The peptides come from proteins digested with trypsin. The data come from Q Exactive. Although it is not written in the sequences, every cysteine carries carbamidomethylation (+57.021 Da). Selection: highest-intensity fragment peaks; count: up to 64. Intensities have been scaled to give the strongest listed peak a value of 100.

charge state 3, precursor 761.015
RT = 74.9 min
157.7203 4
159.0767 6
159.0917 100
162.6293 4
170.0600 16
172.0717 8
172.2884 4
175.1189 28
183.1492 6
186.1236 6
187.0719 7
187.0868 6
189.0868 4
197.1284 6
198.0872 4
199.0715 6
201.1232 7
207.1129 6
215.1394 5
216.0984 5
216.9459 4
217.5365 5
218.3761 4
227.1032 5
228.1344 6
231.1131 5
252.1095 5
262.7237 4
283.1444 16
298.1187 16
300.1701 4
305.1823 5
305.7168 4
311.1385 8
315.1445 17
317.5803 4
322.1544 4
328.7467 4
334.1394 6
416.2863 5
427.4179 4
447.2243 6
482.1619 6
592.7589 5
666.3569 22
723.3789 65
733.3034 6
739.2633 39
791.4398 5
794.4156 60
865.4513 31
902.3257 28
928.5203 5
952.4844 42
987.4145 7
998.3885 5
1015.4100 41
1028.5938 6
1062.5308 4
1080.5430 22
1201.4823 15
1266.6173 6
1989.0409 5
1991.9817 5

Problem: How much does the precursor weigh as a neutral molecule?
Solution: 2280.023 Da, which is the difference m/z − 1.00728 multiplied by 3.

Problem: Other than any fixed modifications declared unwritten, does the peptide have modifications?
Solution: None.

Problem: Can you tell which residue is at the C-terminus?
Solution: Arginine (R)

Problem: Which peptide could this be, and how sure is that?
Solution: HNDDEQYLWQSAAGGSFTVR
Estimated probability: 0.99

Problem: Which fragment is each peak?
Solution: 175.1189 = y1+, 666.3569 = y6+, 723.3789 = y7+, 794.4156 = y8+, 865.4513 = y9+, 952.4844 = y10+, 1080.5430 = y11+, 1266.6173 = y12+, 252.1095 = b2+, 482.1619 = b4+, 739.2633 = b6+, 902.3257 = b7+, 1015.4100 = b8+, 1201.4823 = b9+, 1062.5308 = y11-H2O+, 998.3885 = b8-NH3+, 987.4145 = a8+, 159.0767 = int(SA), 198.0872 = int(QS-H2O), 201.1232 = int(TV), 216.0984 = int(QS), 300.1701 = int(LW), 315.1445 = int(WQ), 159.0917 = immonium W

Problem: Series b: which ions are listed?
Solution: b2, b4, b6, b7, b8 and b9.

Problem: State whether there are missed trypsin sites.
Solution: None were missed.

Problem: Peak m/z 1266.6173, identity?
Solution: The peak at m/z 1266.6173 belongs to y12+, i.e. the last 12 residues (WQSAAGGSFTVR), charge 1+.

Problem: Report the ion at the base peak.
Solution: The ion immonium W gives the peak at m/z 159.0917; it corresponds to the immonium ion of tryptophan.